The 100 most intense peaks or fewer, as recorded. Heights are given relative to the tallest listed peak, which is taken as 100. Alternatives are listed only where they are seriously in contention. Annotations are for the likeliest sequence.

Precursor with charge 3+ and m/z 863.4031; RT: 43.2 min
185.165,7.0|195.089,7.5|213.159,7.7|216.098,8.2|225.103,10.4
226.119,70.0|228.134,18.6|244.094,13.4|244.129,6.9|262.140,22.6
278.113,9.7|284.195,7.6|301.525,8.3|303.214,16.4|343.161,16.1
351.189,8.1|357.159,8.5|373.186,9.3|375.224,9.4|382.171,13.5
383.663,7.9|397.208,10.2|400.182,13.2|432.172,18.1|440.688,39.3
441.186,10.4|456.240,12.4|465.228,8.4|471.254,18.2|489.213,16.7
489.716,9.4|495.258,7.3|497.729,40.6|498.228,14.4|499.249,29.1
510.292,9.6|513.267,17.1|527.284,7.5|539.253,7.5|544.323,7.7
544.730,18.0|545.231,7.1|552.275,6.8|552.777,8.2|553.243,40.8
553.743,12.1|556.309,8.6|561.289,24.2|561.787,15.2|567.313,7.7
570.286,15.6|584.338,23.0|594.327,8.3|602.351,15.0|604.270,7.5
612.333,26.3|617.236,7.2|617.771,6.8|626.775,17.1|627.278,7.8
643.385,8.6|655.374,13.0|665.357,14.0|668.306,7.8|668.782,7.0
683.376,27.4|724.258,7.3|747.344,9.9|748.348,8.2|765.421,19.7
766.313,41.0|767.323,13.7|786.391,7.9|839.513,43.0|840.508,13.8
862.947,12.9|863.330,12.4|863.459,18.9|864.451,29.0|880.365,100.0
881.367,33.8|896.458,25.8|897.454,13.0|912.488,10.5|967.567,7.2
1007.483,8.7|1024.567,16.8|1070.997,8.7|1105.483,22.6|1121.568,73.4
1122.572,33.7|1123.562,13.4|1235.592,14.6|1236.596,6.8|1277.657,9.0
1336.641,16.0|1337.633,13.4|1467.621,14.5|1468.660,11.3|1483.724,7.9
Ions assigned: 262.140 = y2, 375.224 = y3, 602.351 = y5, 765.421 = y6, 896.458 = y7, 1121.568 = y9, 561.289 = y9^2, 1235.592 = y10, 1336.641 = y11, 1483.724 = y12, 351.189 = b3, 465.228 = b4, 766.313 = b7, 383.663 = b7^2, 880.365 = b8, 440.688 = b8^2, 489.213 = b9^2, 1105.483 = b10, 553.243 = b10^2, 626.775 = b11^2, 1467.621 = b13, 244.129 = y2-H2O, 584.338 = y5-H2O, 1007.483 = y8-NH3, 552.275 = y9-H2O^2, 552.777 = y9-NH3^2, 432.172 = b8-NH3^2, 544.730 = b10-NH3^2, 617.771 = b11-H2O^2, 668.306 = b12-H2O^2, 668.782 = b12-NH3^2, 195.089 = internal GH, 216.098 = internal TN, 226.119 = internal PQ, 228.134 = internal NL, 244.094 = internal NE, 278.113 = internal YN, 357.159 = internal PQM, 373.186 = internal PQF, 747.344 = internal PQMYNL, 441.186 = b8^2 isotope, 489.716 = b9^2 isotope, 545.231 = b10-NH3^2 isotope, 553.743 = b10^2 isotope, 561.787 = y9^2 isotope, 627.278 = b11^2 isotope, 748.348 = internal PQMYNL isotope, 767.323 = b7 isotope, 881.367 = b8 isotope, 897.454 = y7 isotope, 1122.572 = y9 isotope, 1236.596 = y10 isotope, 1337.633 = y11 isotope
Leading candidate: RGHNEGDNPQFTNPQMYNLIDK
Match confidence: firm, 99%
Theoretical neutral mass: 2587.1874 Da | Backbone bonds with an ion: 14 of 21 | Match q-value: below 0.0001

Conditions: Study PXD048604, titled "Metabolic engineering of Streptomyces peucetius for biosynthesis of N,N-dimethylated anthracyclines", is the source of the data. Taxonomy: Streptomyces peucetius subsp. caesius. The protease here was trypsin. MS instrument: Q Exactive HF | fragmentation: HCD.